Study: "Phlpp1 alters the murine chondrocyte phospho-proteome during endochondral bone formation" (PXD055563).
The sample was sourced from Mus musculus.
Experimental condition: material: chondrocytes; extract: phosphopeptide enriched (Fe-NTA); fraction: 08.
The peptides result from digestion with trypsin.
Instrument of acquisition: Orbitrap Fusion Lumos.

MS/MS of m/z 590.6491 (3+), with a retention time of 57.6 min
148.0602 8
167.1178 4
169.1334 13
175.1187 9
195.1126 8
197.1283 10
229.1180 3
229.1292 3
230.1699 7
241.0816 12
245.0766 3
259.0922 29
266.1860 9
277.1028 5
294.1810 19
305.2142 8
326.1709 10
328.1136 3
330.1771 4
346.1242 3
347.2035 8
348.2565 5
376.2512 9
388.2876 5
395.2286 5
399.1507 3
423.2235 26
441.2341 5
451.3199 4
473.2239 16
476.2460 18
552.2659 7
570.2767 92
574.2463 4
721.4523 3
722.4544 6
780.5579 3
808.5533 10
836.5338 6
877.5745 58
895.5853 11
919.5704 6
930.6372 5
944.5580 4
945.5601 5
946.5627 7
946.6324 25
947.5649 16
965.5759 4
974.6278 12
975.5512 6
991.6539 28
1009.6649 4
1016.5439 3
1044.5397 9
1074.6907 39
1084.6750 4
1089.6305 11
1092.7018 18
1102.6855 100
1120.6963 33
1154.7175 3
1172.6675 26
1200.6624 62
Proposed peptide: [+304.2071]-AK[+304.2071]S[+79.9663]PQPPVEE, 0.99
Mods: a TMTpro tag on the N-terminus, a TMTpro tag on K2 and phosphorylation on S3
Calculated monoisotopic mass: 1768.9258 Da
Precursor error: -0.2 ppm
Protein match: Heterogeneous nuclear ribonucleoprotein U (Hnrnpu, Q8VEK3)
Residues whose order the peaks leave open: P4-Q5, P7-V8
Explained peaks: y1 = 148.0602; y2 = 277.1028; y4 = 473.2239; y5 = 570.2767; b1 = 376.2512; b2 = 808.5533; b3 = 975.5512; b5 = 1200.6624; y2-H2O = 259.0922; y5-H2O = 552.2659; b3-H3PO4 = 877.5745; b4-H3PO4 = 974.6278; b5-H3PO4 = 1102.6855; a1 = 348.2565; a2 = 780.5579; a3 = 947.5649; a5 = 1172.6675; internal-PP-CO = 167.1178; internal-PV-CO = 169.1334; internal-PP = 195.1126; internal-PV = 197.1283; internal-VE = 229.1180; internal-PPV = 294.1810; internal-PVE = 326.1709; internal-PPVE = 423.2235; intact tag = 305.2142